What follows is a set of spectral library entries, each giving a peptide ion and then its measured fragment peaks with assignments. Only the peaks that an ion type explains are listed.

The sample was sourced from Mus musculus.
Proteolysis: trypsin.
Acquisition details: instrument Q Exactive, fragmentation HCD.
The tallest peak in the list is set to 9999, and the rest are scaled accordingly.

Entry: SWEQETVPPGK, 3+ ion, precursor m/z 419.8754
> 129.102, 6165 (y1-H2O)
> 130.087, 1521 (y1-NH3)
> 147.113, 2745 (y1)
> 159.091, 2003 (immonium W)
> 186.124, 2469 (y2-H2O)
> 199.623, 1309 (y4(2+))
> 204.134, 2814 (y2)
> 246.124, 2837 (a2)
> 274.118, 3578 (b2)
> 283.176, 1142 (y3-H2O)
> 301.187, 7649 (y3)
> 398.240, 9999 (y4)
> 403.160, 911 (b3)
Confidence: 99%

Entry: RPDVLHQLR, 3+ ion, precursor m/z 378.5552
> 157.108, 552 (y1-H2O)
> 158.092, 1261 (y1-NH3)
> 175.119, 3154 (y1)
> 213.087, 529 (int PD)
> 266.123, 1147 (int HQ)
> 271.174, 329 (y2-NH3)
> 277.164, 2527 (y4(2+))
> 288.203, 1503 (y2)
> 369.188, 9999 (b3)
> 398.253, 533 (y3-H2O)
> 399.236, 1214 (y3-NH3)
> 416.262, 4870 (y3)
> 468.255, 4982 (b4)
> 553.324, 5190 (y4)
> 581.344, 2534 (b5)
> 666.402, 1213 (y5)
Confidence: 99%